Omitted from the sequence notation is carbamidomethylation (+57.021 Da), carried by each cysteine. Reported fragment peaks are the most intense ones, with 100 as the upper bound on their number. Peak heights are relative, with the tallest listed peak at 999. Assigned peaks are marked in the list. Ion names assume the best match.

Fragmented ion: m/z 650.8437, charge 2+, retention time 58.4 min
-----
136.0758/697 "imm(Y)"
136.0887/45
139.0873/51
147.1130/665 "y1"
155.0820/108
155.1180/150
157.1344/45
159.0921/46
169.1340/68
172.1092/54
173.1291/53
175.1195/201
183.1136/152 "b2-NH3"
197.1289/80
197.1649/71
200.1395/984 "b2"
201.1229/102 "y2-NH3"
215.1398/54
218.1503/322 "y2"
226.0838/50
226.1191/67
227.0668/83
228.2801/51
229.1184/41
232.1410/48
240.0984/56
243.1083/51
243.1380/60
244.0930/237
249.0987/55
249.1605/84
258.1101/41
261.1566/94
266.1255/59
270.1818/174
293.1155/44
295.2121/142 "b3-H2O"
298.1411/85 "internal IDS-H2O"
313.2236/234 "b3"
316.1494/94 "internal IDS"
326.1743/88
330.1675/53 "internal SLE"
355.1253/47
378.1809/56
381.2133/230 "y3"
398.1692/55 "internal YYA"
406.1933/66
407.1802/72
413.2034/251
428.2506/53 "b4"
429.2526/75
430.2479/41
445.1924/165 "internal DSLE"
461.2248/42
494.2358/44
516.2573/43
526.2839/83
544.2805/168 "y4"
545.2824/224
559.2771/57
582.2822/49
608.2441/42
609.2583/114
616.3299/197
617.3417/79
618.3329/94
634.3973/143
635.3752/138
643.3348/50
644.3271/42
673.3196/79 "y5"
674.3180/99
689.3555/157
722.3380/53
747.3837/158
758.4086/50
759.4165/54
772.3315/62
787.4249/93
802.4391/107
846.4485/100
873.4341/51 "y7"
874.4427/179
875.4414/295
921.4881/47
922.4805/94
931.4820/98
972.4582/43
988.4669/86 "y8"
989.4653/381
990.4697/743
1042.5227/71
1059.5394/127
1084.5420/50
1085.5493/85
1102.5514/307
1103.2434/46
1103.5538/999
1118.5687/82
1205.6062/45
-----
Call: AKIDSLEYYAK, confident, 99%
Formula: C60H93N13O19 | Calculated monoisotopic mass: 1299.6711 Da | Mass error: +1.4 ppm | Intensity explained: 33% | Bond coverage: 8 of 10 | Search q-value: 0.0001 | Protein: Apolipophorin protein (I, G1UIS8) | Protein's organism: Bombyx mori | Measured neutral mass: 1299.673 Da | Residues the ladder does not order: A1-K2, S5-L6

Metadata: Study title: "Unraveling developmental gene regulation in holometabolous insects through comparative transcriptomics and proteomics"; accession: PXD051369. The sample analysed here came from Bombyx mori. Sample conditions: material: whole animal; time: egg, freshly laid (white); stage: egg. The proteins had been digested by trypsin. Spectra were acquired by HCD fragmentation; the instrument was Orbitrap Exploris 480.